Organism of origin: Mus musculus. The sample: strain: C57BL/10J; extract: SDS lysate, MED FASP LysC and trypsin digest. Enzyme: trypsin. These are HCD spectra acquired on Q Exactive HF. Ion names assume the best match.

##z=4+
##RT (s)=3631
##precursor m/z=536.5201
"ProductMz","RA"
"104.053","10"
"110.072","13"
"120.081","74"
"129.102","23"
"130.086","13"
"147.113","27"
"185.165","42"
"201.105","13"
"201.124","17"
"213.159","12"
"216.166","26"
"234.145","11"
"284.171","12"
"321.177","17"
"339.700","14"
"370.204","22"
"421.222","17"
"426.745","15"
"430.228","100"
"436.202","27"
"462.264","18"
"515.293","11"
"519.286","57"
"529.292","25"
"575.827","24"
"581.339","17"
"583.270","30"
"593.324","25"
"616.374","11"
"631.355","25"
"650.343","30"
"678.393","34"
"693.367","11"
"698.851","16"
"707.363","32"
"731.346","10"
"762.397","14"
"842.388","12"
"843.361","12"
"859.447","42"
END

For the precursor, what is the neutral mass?
Evaluating 4 × (m/z − 1.00728) gives 2142.051 Da.

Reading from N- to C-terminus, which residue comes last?
K, that is, lysine.

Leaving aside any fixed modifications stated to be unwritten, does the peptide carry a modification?
None to report.

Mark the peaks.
{"y1+ +K": 147.113, "y2+ +S": 234.145, "y3+ +S": 321.177, "y4+ +D": 436.202, "y5+ +F": 583.270, "b10++": 529.292, "b11++ +Q": 593.324, "b12++ +N": 650.343, "b13++ +N": 707.363, "y1-H2O+": 129.102, "y1-NH3+": 130.086, "b13-NH3++": 698.851, "Imm-F": 120.081}

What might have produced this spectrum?
DGARSVTRTIQNNFFDSSK, 99%

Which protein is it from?
Synaptojanin-1 (Synj1, Q8CHC4), residues 454 to 472.

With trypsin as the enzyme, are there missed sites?
2: after R4 and R8.